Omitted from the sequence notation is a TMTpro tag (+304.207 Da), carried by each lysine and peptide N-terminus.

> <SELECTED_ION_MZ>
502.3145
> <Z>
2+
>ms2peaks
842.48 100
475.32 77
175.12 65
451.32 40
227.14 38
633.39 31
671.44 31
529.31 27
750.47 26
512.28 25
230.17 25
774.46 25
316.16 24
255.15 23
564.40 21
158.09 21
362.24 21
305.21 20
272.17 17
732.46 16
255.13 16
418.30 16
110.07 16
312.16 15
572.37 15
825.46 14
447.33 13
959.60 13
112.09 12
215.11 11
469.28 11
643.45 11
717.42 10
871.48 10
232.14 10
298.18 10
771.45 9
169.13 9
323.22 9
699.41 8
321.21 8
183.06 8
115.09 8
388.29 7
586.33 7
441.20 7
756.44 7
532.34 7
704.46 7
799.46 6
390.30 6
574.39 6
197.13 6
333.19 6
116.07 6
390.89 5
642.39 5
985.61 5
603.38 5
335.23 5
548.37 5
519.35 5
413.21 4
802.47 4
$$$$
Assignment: GIPVSAR, 60%
Precursor neutral mass: 1002.614 Da
Annotated peaks: {"112.09": "immonium R-NH3", "158.09": "y(1)-NH3", "175.12": "y(1)", "305.21": "intact tag", "316.16": "y(3)-NH3", "333.19": "y(3)", "362.24": "b(1)", "447.33": "a(2)", "475.32": "b(2)", "512.28": "y(5)-NH3", "529.31": "y(5)", "572.37": "b(3)", "642.39": "y(6)", "643.45": "a(4)", "671.44": "b(4)"}

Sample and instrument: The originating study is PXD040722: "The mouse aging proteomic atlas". The sample was prepared from Mus musculus. Sample details: strain: C57BL/6J; genotype: wild type; mixed in run: ages 6, 15, 24 and 30 months. Peptides were produced with trypsin as the protease. The measurements were made on Orbitrap Fusion Lumos.